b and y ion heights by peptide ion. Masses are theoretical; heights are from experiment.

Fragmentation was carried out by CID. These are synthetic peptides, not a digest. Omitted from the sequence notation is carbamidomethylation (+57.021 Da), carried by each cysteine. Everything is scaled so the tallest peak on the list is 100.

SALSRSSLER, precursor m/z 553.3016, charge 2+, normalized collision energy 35
159.08 1 b2
175.12 25 y1
258.15 1 b5++
272.16 3 b3
296.16 1 y5++
304.16 3 y2
345.18 1 b7++
359.19 2 b4
374.21 3 y6++
417.25 9 y3
417.73 9 y7++
466.25 16 b9++
474.27 9 y8++
504.28 9 y4
509.79 3 y9++
515.29 15 b5
591.31 31 y5
602.33 4 b6
689.36 6 b7
747.41 1 y6
802.44 21 b8
834.44 1 y7
931.48 100 b9
947.53 1 y8

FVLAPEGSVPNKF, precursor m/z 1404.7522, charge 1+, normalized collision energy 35
505.28 60 y4
528.32 46 b5
604.35 11 y5
657.36 10 b6
691.38 1 y6
714.38 12 b7
748.40 30 y7
801.41 18 b8
900.48 63 b9
974.49 100 y9
1045.53 41 y10
1111.58 3 b11
1158.62 13 y11
1239.67 3 b12
1257.68 5 y12

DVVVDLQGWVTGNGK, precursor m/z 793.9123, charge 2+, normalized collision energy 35
314.17 14 b3
318.18 6 y3
375.20 15 y4
381.20 3 y7++
413.24 16 b4
473.74 1 y9++
476.25 47 y5
528.27 8 b5
530.28 1 y10++
575.31 28 y6
637.33 8 y12++
641.35 26 b6
686.86 100 y13++
736.40 20 y14++
761.39 66 y7
769.41 49 b7
818.42 66 y8
826.43 18 b8
946.47 30 y9
1012.51 27 b9
1059.56 19 y10
1111.58 40 b10
1174.59 30 y11
1212.63 25 b11
1269.65 6 b12
1273.65 19 y12
1372.72 5 y13
1383.69 14 b13
1440.71 4 b14

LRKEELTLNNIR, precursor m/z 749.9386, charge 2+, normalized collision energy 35
270.19 18 b2
288.20 10 y2
385.23 9 b6++
398.29 30 b3
402.25 6 y3
422.26 1 y7++
435.76 2 b7++
486.78 3 y8++
492.30 5 b8++
516.29 16 y4
527.33 34 b4
549.32 7 b9++
551.30 1 y9++
606.34 33 b10++
615.35 25 y10++
629.37 24 y5
656.37 60 b5
662.88 18 b11++
693.40 18 y11++
730.42 48 y6
769.46 13 b6
843.50 91 y7
870.50 8 b7
972.55 100 y8
983.59 16 b8
1097.63 18 b9
1101.59 48 y9
1211.67 25 b10
1229.68 92 y10
1324.76 26 b11

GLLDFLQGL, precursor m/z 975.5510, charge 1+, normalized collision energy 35
284.20 1 b3
317.18 2 y3
399.22 5 b4
430.27 6 y4
546.29 30 b5
577.33 8 y5
659.38 57 b6
692.36 7 y6
787.43 100 b7
805.45 11 y7
844.46 85 b8
918.53 1 y8